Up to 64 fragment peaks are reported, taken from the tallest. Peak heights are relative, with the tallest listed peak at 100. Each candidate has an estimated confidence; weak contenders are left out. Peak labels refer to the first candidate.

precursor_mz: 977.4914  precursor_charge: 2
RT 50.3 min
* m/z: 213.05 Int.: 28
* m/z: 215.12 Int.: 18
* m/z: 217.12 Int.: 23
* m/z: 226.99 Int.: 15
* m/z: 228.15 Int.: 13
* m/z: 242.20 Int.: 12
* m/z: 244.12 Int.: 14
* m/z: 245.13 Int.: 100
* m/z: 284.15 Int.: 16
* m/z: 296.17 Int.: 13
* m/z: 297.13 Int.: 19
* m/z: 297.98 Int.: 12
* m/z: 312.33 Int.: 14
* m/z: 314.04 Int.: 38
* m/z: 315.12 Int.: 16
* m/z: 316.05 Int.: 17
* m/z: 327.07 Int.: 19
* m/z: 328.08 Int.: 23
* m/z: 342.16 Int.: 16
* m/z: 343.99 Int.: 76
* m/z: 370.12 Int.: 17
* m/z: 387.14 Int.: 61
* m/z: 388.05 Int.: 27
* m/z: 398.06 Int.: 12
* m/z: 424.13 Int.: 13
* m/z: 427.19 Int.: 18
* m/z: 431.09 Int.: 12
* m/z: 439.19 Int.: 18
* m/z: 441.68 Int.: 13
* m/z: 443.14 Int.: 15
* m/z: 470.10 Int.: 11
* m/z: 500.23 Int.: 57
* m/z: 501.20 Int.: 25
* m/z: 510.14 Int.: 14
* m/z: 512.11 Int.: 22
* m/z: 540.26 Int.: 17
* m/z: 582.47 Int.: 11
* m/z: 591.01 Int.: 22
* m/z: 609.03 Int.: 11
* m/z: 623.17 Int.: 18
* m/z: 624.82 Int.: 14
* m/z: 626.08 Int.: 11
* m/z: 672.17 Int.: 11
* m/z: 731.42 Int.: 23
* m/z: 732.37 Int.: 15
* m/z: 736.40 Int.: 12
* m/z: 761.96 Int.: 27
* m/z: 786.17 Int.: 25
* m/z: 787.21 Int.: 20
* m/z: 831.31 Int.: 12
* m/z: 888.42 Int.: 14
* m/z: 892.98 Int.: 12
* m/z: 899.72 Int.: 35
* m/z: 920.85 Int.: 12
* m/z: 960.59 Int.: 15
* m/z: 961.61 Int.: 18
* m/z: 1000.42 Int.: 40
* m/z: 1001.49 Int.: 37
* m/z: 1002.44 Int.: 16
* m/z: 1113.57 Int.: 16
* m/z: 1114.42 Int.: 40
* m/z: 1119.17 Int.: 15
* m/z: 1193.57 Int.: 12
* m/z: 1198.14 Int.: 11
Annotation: {"y3": 387.14, "y4": 500.23, "y6": 672.17, "y7": 786.17, "y8": 899.72, "y9": 1000.42, "y10": 1113.57, "b2": 245.13, "b3": 343.99, "b5": 512.11, "y3-NH3": 370.12, "b2-H2O": 226.99, "a2": 217.12, "a3": 316.05, "y4 isotope": 501.20}
Peptide candidates:
  DEVAPDTLLTINGDIPDR 99%
Mods: none
Calculated monoisotopic mass: 1952.9691 Da
Error: -0.4 ppm
Cleavages seen: 10 of 17
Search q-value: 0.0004
Taxon: Bacillus subtilis
Observed mass: 1952.968 Da
Stretches of unproven order: D1-E2, A4-P5, D6-L8, G13-D14, P16-R18

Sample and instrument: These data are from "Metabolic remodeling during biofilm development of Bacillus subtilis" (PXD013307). Species of origin: Bacillus subtilis subsp. subtilis NCIB 3610 = ATCC 6051 = DSM 10. Sample conditions: strain: NCIB 3610; material: pellicle biofilm cells; time: 28 h. Digestion: trypsin. Fragment ions were generated by HCD. Expect fragment mass errors of up to 0.5 m/z.